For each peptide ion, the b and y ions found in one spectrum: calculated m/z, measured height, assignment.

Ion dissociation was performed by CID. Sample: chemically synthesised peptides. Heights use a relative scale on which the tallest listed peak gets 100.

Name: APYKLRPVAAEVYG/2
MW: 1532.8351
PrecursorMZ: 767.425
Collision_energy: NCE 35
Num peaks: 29
239.1026 1 y2
332.1605 2 b3
338.1711 1 y3
460.2554 1 b4
463.2845 1 b8++
467.2137 1 y4
498.8031 2 b9++
534.3217 3 b10++
538.2507 1 y5
573.3395 2 b5
598.8430 29 b11++
601.8482 2 y11++
609.2878 1 y6
648.3771 100 b12++
683.3799 2 y12++
729.9088 56 b13++
731.9062 4 y13++
805.4091 4 y8
826.4934 1 b7
925.5618 5 b8
961.5101 5 y9
996.5989 4 b9
1067.6360 5 b10
1074.5942 5 y10
1196.6786 7 b11
1202.6892 3 y11
1295.7471 6 b12
1365.7526 1 y12
1462.8053 1 y13

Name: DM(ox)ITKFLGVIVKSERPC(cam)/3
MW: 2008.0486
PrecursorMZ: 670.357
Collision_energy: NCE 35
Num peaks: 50
216.6048 1 y3++
263.0696 9 b2
276.1013 6 y2
281.1261 1 y4++
303.1518 1 b5++
324.6421 1 y5++
376.1537 4 b3
376.6860 4 b6++
388.6896 7 y6++
432.2024 6 y3
433.2280 1 b7++
461.7388 2 b8++
477.2014 4 b4
494.7658 8 y8++
511.2730 7 b9++
544.3000 3 y9++
561.2449 16 y4
567.8150 5 b10++
572.8108 6 y10++
605.2963 6 b5
617.3492 7 b11++
629.3528 11 y11++
648.2770 100 y5
681.3967 2 b12++
702.8870 21 y12++
724.9127 4 b13++
752.3647 4 b6
766.9345 21 y13++
776.3719 67 y6
789.4340 3 b14++
817.4584 40 y14++
865.4488 6 b7
867.4846 16 b15++
874.0004 54 y15++
875.4404 45 y7
916.0109 4 b16++
922.4703 8 b8
947.5181 1 y16++
988.5244 11 y8
1021.5387 24 b9
1087.5929 1 y9
1134.6228 14 b10
1144.6143 4 y10
1233.6912 11 b11
1257.6984 1 y11
1361.7861 1 b12
1404.7667 1 y12
1448.8181 1 b13
1532.8617 1 y13
1577.8607 1 b14

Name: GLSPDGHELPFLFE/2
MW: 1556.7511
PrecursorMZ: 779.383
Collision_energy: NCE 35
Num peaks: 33
258.1448 1 b3
295.1288 19 y2
332.6561 1 b7++
355.1976 1 b4
397.1774 1 b8++
408.2129 3 y3
470.2245 1 b5
502.2458 1 b10++
516.2635 1 y8++
527.2460 1 b6
555.2813 1 y4
575.7800 7 b11++
602.2877 1 y10++
632.3220 25 b12++
650.8140 16 y11++
652.3341 47 y5
664.3049 1 b7
694.3301 8 y12++
705.8563 100 b13++
750.8721 1 y13++
765.4182 2 y6
793.3475 2 b8
894.4608 1 y7
906.4316 53 b9
1003.4843 2 b10
1031.5197 1 y8
1088.5411 2 y9
1150.5527 13 b11
1203.5681 1 y10
1263.6368 42 b12
1300.6208 3 y11
1387.6528 1 y12
1410.7052 1 b13

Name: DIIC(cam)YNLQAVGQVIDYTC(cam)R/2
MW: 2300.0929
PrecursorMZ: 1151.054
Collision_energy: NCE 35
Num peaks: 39
335.1496 1 y2
342.2024 1 b3
436.1973 10 y3
502.2330 1 b4
556.2637 1 y9++
599.2606 16 y4
605.7979 1 y10++
641.3165 1 y11++
665.2963 2 b5
705.3457 1 y12++
714.2875 37 y5
779.3392 3 b6
818.9092 1 y14++
827.3716 26 y6
892.4233 10 b7
900.4409 3 y15++
926.4400 23 y7
980.4562 15 y16++
1020.4819 8 b8
1036.9983 8 y17++
1054.4987 12 y8
1091.5190 16 b9
1093.5403 4 y18++
1111.5200 100 y9
1190.5874 23 b10
1210.5885 31 y10
1247.6089 5 b11
1281.6256 36 y11
1375.6675 7 b12
1409.6842 17 y12
1474.7358 15 b13
1522.7682 6 y13
1587.8199 15 b14
1636.8112 8 y14
1702.8469 4 b15
1799.8745 3 y15
1865.9102 8 b16
1959.9052 1 y16
1966.9579 2 b17

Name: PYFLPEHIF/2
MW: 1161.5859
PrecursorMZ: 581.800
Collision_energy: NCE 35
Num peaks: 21
166.0863 1 y1
261.1234 36 b2
273.1396 1 y4++
279.1703 5 y2
321.6659 1 y5++
378.2080 1 y6++
408.1918 53 b3
416.2292 7 y3
442.7187 70 b7++
499.2607 68 b8++
521.2758 36 b4
533.2739 1 y8++
545.2719 2 y4
618.3286 2 b5
642.3246 100 y5
747.3712 6 b6
755.4086 30 y6
884.4301 21 b7
902.4771 62 y7
997.5142 3 b8
1065.5404 7 y8

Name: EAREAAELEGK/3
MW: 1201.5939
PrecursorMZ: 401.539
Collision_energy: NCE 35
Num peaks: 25
147.1128 2 y1
167.0921 1 y3++
179.0977 1 b3++
201.0870 7 b2
204.1343 24 y2
223.6341 16 y4++
279.1375 8 b5++
288.1554 32 y5++
323.6740 41 y6++
333.1768 37 y3
357.1881 1 b3
359.1925 3 y7++
379.1774 4 b7++
435.7194 1 b8++
446.2609 100 y4
500.2407 5 b9++
501.7644 3 y9++
537.2829 1 y10++
557.2678 12 b5
575.3035 93 y5
628.3049 3 b6
646.3406 15 y6
717.3777 1 y7
757.3475 1 b7
870.4316 1 b8

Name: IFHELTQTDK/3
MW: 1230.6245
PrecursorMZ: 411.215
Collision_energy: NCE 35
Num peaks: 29
147.1128 3 y1
182.0974 1 y3++
199.6130 1 b3++
246.1266 3 y4++
261.1598 4 b2
262.1397 2 y2
264.1343 2 b4++
296.6505 7 y5++
320.6763 5 b5++
353.1925 2 y6++
363.1874 25 y3
371.2001 10 b6++
398.2187 4 b3
417.7138 2 y7++
435.2294 3 b7++
485.7533 1 b8++
486.2433 14 y8++
491.2460 24 y4
527.2612 8 b4
543.2667 4 b9++
559.7775 100 y9++
592.2937 15 y5
640.3453 7 b5
705.3777 2 y6
741.3930 4 b6
834.4203 3 y7
869.4516 1 b7
970.4993 1 b8
971.4792 1 y8

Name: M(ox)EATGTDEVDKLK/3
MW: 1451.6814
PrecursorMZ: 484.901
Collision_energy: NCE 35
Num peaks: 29
147.1128 2 y1
252.1630 1 y4++
260.1969 8 y2
277.0853 14 b2
301.6972 8 y5++
348.1224 13 b3
366.2185 16 y6++
388.2918 11 y3
423.7320 12 y7++
449.1701 12 b4
474.2558 12 y8++
503.3188 61 y4
506.1915 3 b5
588.8090 100 y11++
602.3872 18 y5
607.2392 3 b6
653.3303 36 y12++
653.7952 36 b12++
722.2662 9 b7
731.4298 7 y6
846.4567 3 y7
851.3087 7 b8
947.5044 1 y8
950.3771 1 b9
1004.5259 1 y9
1065.4041 3 b10
1105.5735 1 y10
1176.6107 1 y11
1193.4990 1 b11

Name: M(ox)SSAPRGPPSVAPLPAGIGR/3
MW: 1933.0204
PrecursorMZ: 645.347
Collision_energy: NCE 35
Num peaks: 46
201.6266 1 y4++
232.1404 1 y2
235.0747 3 b2
237.1452 1 y5++
285.6715 4 y6++
322.1067 1 b3
342.2136 1 y7++
345.2245 1 y3
352.1632 1 b7++
390.7400 22 y8++
393.1439 3 b4
402.2459 3 y4
426.2585 9 y9++
449.2160 1 b9++
473.2831 4 y5
490.1966 2 b5
492.7320 5 b10++
519.3087 3 y11++
542.2662 14 b11++
567.8351 2 y12++
570.3358 49 y6
577.7848 100 b12++
616.3615 6 y13++
626.3112 28 b13++
682.8532 23 b14++
703.3192 2 b7
731.3796 1 b15++
766.8981 2 b16++
771.4492 15 y16++
780.4727 100 y8
795.4089 3 b17++
800.3719 1 b8
806.9677 6 y17++
850.4838 10 y18++
851.5098 15 y9
880.4616 2 b19++
893.9998 3 y19++
897.4247 1 b9
950.5782 2 y10
984.4567 2 b10
1037.6102 1 y11
1083.5251 8 b11
1134.6630 1 y12
1154.5623 17 b12
1288.7372 1 y14
1364.6991 1 b14

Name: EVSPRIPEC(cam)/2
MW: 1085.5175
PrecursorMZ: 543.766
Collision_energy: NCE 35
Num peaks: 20
179.0485 11 y1
229.1183 8 b2
285.1557 1 b5++
308.0911 2 y2
316.1503 4 b3
341.6978 1 b6++
386.1945 37 y6++
390.2242 1 b7++
405.1439 100 y3
413.2031 1 b4
429.7105 44 y7++
479.2448 15 y8++
518.2279 14 y4
569.3042 1 b5
674.3290 2 y5
682.3882 15 b6
771.3818 24 y6
779.4410 1 b7
858.4138 30 y7
908.4836 6 b8

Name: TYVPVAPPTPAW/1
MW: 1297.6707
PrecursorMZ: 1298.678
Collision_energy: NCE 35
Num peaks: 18
364.1867 1 b3
373.1870 1 y3
461.2395 1 b4
474.2347 1 y4
560.3079 1 b5
571.2875 1 y5
631.3450 3 b6
668.3402 100 y6
728.3978 1 b7
739.3774 16 y7
825.4505 1 b8
838.4457 1 y8
926.4982 10 b9
935.4985 34 y9
1023.5510 1 b10
1034.5669 4 y10
1094.5880 8 b11
1197.6302 1 y11